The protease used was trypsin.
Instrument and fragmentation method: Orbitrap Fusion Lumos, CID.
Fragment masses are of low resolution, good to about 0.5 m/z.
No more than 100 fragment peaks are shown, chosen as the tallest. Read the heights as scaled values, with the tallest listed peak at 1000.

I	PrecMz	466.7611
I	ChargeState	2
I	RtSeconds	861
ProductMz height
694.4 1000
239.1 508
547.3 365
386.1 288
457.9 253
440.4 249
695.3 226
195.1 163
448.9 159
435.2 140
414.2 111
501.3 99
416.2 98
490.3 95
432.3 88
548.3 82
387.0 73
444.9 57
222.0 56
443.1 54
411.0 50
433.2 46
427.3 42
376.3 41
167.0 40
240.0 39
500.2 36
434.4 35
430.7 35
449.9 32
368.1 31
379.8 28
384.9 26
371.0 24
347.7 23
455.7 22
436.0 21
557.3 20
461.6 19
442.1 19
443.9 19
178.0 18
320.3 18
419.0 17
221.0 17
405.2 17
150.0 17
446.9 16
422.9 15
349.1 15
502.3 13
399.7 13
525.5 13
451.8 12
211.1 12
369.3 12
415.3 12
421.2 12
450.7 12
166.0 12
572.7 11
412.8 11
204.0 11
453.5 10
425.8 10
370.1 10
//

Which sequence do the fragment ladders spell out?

The 2+ precursor ion, m/z 466.7611, has neutral mass 931.508 Da.

Reading from the C-terminal end, the y series starts at water plus a proton (19.018):
y1 376.3: +357.3 = K(+229.16)
y2 433.2: +56.9 = G
y3 490.3: +57.1 = G
y4 547.3: +57.0 = G
y5 694.4: +147.1 = F
Mass difference, last y ion to MH+: 238.1 = a mass that would fit H + T

For the b series, read from the N-terminus and start from a proton (1.007):
b2 239.1: +238.1 = a mass that would fit H + T
b3 386.1: +147.0 = F
b4 443.1: +57.0 = G
b5 500.2: +57.1 = G
What is left from the last b ion to MH+ less water: 414.3 = a mass that would fit G + K(+229.16)

Putting the steps together: <238.1>FGGGK[TMT6plex]. This is not a full sequence.

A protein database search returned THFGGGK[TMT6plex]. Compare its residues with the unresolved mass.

238.1 = TH (calculated 238.107)
The peptide's calculated mass is 931.508 Da.

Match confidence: very high
Peaks accounted for: 376.3 y1; 433.2 y2; 490.3 y3; 547.3 y4; 694.4 y5; 347.7 y5++; 239.1 b2; 386.1 b3; 443.1 b4; 500.2 b5; 368.1 b3-H2O; 416.2 y2-NH3 or y6++; 457.9 p-H2O++; 387.0 b3 isotope; 548.3 y4 isotope; 695.3 y5 isotope